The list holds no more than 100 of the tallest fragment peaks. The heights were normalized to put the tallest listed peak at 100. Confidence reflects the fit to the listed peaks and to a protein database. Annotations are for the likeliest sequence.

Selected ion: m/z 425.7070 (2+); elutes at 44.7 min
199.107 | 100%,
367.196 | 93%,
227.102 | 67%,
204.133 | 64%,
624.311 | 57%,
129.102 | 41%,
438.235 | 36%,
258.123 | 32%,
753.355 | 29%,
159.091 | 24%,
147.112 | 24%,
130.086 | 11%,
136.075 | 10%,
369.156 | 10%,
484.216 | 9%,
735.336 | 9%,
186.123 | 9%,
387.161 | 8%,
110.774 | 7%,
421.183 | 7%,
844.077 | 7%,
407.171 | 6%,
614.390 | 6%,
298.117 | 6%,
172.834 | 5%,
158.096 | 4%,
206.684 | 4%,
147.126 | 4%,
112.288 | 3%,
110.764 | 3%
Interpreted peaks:
ion	m/z
y1 +K	147.112
y2 +G	204.133
y3 +Y	367.196
y4 +A	438.235
y5 +W	624.311
y6 +E	753.355
b2 +PE	227.102
b4 +WA	484.216
y1-H2O	129.102
y1-NH3	130.086
y2-H2O	186.123
y6-H2O	735.336
a2	199.107
int. WA	258.123
int. WAY	421.183
imm. Y	136.075
imm. W	159.091
Proposed peptide: PEWAYGK
Assignment confidence: confident, 99%
Other candidates: none close
PTMs: none; Formula: C41H55N9O11; From protein: Peptidyl-prolyl cis-trans isomerase FKBP3 (FKBP3, Q00688); Location: 194-200; Measured neutral mass: 849.399 Da

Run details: The sample analysed here came from Homo sapiens. Fragmentation mode: HCD.